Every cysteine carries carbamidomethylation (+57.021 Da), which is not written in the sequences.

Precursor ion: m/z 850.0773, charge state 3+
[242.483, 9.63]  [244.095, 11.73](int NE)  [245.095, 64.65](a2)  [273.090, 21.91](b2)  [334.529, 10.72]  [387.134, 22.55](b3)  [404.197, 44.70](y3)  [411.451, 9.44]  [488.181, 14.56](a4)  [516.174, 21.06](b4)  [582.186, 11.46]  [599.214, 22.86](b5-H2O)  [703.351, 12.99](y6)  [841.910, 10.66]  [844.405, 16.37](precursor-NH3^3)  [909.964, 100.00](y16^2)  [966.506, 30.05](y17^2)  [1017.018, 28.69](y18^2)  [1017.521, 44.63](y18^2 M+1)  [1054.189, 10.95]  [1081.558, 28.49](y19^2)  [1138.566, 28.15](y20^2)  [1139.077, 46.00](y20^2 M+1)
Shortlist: {"(+26)-DMNETLPGERPDTIHLEGLPCK": "40%"}
Neutral mass: 2547.210 Da

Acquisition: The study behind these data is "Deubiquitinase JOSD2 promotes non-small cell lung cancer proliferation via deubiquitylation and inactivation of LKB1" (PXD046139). organism=Homo sapiens. Recorded for this sample: material: cell lysate affinity pull-down. Proteins were proteolysed with trypsin. How were the spectra acquired? On Q Exactive Plus, using HCD.